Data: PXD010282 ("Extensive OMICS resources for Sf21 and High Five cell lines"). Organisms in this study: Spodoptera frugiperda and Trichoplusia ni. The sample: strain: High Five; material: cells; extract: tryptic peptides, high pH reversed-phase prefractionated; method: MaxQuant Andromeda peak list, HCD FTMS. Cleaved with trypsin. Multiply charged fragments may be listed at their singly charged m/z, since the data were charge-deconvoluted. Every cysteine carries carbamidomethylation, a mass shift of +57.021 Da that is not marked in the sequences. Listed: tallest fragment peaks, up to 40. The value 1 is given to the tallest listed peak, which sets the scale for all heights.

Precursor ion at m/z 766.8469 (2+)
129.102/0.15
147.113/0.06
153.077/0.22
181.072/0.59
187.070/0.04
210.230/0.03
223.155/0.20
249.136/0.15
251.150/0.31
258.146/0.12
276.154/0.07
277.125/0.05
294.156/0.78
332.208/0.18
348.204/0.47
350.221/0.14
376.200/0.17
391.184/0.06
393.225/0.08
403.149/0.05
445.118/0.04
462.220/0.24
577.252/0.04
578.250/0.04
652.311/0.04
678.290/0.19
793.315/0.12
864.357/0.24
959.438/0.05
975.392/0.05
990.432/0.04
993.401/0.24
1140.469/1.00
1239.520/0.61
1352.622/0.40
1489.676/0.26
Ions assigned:
m/z 147.113: y1
m/z 276.154: y2
m/z 391.184: y3
m/z 462.220: y4
m/z 577.252: y5
m/z 678.290: y6
m/z 793.315: y7
m/z 864.357: y8
m/z 993.401: y9
m/z 1140.469: y10
m/z 1352.622: y12
m/z 181.072: b1
m/z 294.156: b2
m/z 393.225: b3
m/z 129.102: y1-H2O
m/z 258.146: y2-H2O
m/z 975.392: y9-H2O
m/z 153.077: a1
m/z 187.070: AD internal
m/z 403.149: ADTD internal
Candidates, best first:
* [+43.0058]-HLVFEADTDADEK - 0.90
PTMs: carbamylation on the N-terminus
Intensity explained: 63%
Backbone bonds with an ion: 12 of 12
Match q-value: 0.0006